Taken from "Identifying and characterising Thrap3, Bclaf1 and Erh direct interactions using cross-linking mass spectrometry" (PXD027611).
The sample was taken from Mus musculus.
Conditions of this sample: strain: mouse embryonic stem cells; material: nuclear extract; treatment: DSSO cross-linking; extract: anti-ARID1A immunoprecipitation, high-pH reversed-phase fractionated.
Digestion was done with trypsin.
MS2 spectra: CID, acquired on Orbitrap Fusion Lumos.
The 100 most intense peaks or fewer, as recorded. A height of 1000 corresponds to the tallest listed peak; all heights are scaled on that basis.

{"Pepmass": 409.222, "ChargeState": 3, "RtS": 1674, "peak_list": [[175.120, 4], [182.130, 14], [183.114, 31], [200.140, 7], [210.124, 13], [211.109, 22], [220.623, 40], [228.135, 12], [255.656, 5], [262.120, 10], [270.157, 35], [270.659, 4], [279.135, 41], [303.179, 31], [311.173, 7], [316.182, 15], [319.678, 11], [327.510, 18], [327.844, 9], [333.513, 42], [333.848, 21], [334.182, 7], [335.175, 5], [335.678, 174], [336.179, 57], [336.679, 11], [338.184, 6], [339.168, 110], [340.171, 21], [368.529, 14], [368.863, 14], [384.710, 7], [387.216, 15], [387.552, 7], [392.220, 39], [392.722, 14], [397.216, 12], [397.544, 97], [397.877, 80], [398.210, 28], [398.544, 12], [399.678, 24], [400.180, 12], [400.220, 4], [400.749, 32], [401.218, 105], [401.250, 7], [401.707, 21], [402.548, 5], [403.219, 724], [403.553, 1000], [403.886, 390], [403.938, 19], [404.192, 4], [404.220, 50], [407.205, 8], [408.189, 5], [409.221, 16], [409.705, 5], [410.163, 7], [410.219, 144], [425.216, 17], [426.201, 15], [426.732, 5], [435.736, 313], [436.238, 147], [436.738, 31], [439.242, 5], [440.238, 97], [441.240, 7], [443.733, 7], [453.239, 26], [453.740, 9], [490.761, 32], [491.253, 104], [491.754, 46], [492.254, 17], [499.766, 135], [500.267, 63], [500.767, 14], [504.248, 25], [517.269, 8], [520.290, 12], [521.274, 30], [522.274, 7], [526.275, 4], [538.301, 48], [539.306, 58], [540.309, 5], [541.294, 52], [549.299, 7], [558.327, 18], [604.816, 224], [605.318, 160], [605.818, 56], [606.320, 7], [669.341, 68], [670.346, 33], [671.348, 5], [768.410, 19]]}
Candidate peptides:
1. QVQSLMVHQR, 99%
Modifications: none | Calculated mass: 1224.6397 Da | Matched intensity: 74% | Backbone bonds with an ion: 9 of 9 | Protein: SWI/SNF-related matrix-associated actin-dependent regulator of chromatin subfamily E member 1 (Smarce1, O54941) | Position in protein: 230-239 | Organism: Mus musculus
Fragment annotation:
  403.553 precursor-H2O+++ 13C
  403.219 precursor-H2O+++
  403.886 precursor-H2O+++ 13C2
  435.736 y7++
  335.678 y5++
  436.238 y7++ 13C
  499.766 y8++
  339.168 b3-NH3
  491.253 y8-NH3++
  440.238 y3
  669.341 b6-H2O
  500.267 y8++ 13C
  539.306 y4
  336.179 y5++ 13C
  404.220 precursor-H2O+++ 13C3
  538.301 b5-H2O
  491.754 y8-NH3++ 13C
  333.513 y8+++
  220.623 y3++
  392.220 y6++
  270.157 y4++
  670.346 b6-H2O 13C
  490.761 y8-H2O++
  436.738 y7++ 13C2
  303.179 y2
  453.239 b8-H2O++
  211.109 b2-NH3
  333.848 y8+++ 13C
  340.171 b3-NH3 13C
  768.410 b7-H2O
  425.216 b4-H2O
  492.254 y8-NH3++ 13C2
  409.221 precursor+++
  426.201 b4-NH3
  392.722 y6++ 13C
  500.767 y8++ 13C2
  210.124 b2-H2O
  228.135 b2
  336.679 y5++ 13C2
  453.740 b8-H2O++ 13C
  517.269 b9-H2O++
  200.140 a2
  441.240 y3 13C
  549.299 y9++
  334.182 y8+++ 13C2
  338.184 b3-H2O
  426.732 y7-H2O++
  540.309 y4 13C
  671.348 b6-H2O 13C2
  270.659 y4++ 13C
  175.120 y1
  526.275 b9++